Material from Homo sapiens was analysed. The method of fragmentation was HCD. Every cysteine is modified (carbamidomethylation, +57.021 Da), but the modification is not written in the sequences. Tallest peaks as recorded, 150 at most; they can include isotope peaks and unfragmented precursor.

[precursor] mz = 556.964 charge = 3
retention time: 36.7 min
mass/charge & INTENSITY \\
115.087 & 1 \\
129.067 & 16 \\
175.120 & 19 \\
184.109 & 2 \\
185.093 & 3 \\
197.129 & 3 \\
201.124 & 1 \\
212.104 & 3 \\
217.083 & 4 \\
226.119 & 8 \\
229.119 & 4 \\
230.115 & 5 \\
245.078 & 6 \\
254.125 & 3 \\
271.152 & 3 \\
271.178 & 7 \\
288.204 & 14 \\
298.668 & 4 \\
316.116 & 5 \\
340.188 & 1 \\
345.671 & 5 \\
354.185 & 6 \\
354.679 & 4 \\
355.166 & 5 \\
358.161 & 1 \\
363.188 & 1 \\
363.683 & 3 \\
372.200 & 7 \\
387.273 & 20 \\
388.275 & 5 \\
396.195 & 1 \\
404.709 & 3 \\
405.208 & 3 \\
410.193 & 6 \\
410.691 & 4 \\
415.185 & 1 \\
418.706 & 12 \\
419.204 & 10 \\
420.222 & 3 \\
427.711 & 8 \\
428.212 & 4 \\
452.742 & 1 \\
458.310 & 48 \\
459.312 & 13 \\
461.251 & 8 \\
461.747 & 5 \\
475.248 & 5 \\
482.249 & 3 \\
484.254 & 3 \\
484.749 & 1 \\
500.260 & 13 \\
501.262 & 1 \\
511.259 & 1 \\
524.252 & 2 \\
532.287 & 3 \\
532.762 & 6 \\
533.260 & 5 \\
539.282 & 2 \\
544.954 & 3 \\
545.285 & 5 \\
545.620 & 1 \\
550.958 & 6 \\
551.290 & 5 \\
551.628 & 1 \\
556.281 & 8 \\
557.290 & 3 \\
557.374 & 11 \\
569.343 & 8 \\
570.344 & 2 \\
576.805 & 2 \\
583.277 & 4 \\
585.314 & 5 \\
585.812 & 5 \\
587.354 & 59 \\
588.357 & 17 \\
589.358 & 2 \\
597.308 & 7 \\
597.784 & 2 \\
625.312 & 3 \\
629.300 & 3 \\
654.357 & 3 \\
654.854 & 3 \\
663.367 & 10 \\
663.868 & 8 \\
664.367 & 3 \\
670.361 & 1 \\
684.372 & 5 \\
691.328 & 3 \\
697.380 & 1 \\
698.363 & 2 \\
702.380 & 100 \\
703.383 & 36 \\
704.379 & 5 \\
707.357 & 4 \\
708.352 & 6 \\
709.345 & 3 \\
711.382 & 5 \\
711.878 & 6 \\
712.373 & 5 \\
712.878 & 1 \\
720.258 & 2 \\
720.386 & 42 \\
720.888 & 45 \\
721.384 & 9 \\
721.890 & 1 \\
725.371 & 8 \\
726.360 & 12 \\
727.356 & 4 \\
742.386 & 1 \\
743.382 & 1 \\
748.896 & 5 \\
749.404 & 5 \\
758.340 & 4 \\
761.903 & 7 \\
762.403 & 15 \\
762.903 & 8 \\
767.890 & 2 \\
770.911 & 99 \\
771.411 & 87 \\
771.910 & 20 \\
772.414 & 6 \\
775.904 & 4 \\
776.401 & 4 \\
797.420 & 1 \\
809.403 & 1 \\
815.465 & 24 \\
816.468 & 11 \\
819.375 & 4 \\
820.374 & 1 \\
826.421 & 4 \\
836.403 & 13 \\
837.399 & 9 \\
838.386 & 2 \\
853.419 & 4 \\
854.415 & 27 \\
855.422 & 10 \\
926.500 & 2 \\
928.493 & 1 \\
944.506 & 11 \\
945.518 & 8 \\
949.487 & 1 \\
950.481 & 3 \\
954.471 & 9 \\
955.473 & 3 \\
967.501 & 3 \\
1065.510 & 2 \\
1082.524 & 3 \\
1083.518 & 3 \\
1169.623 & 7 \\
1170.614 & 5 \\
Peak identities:
  175.120 y1
  288.204 y2
  387.273 y3
  458.310 y4
  587.354 y5
  702.380 y6
  815.465 y7
  944.506 y8
  1169.623 y10
  585.314 y10(2+)
  663.367 y11(2+)
  720.386 y12(2+)
  770.911 y13(2+)
  129.067 b2
  230.115 b3
  500.260 b5
  597.308 b6
  725.371 b7
  363.188 b7(2+)
  854.415 b8
  427.711 b8(2+)
  967.501 b9
  484.254 b9(2+)
  1082.524 b10
  271.178 y2-NH3
  569.343 y5-H2O
  684.372 y6-H2O
  926.500 y8-H2O
  576.805 y10-NH3(2+)
  654.357 y11-H2O(2+)
  711.382 y12-H2O(2+)
  711.878 y12-NH3(2+)
  761.903 y13-H2O(2+)
  762.403 y13-NH3(2+)
  797.420 y14-H2O(2+)
  212.104 b3-H2O
  482.249 b5-H2O
  707.357 b7-H2O
  354.185 b7-H2O(2+)
  354.679 b7-NH3(2+)
  836.403 b8-H2O
  418.706 b8-H2O(2+)
  949.487 b9-H2O
  950.481 b9-NH3
  475.248 b9-H2O(2+)
  1065.510 b10-NH3
  532.762 b10-H2O(2+)
  697.380 a7
  826.421 a8
  550.958 p-H2O(3+)
  201.124 internal-LD-CO
  217.083 internal-DE-CO
  226.119 internal-PQ
  229.119 internal-LD
  245.078 internal-DE
  271.152 internal-NR
  316.116 internal-DEA
  358.161 internal-ELD
  372.200 internal-TNR
  415.185 internal-DEAV
  583.277 internal-PQELD
  388.275 y3 13C
  419.204 b8-H2O(2+) 13C
  428.212 b8(2+) 13C
  459.312 y4 13C
  501.262 b5 13C
  533.260 b10-H2O(2+) 13C
  551.290 p-H2O(3+) 13C
  551.628 p-H2O(3+) 13C2
  570.344 y5-H2O 13C
  585.812 y10(2+) 13C
  588.357 y5 13C
  589.358 y5 13C2
  654.854 y11-H2O(2+) 13C
  663.868 y11(2+) 13C
  664.367 y11(2+) 13C2
  703.383 y6 13C
  720.888 y12(2+) 13C
  721.384 y12(2+) 13C2
  721.890 y12(2+) 13C3
  762.903 y13-NH3(2+) 13C
  771.411 y13(2+) 13C
  771.910 y13(2+) 13C2
  772.414 y13(2+) 13C3
  816.468 y7 13C
  837.399 b8-H2O 13C
  855.422 b8 13C
  945.518 y8 13C
  1083.518 b10 13C
Sequence: GATNRPQELDEAVLR (99%)
PTMs: none
Calculated monoisotopic mass: 1667.8591 Da
Share of listed intensity explained: 83%
Source protein: Spastin (SPAST, Q9UBP0)
Protein positions: 484-498
Species: Homo sapiens
Order taken from the database: G1-A2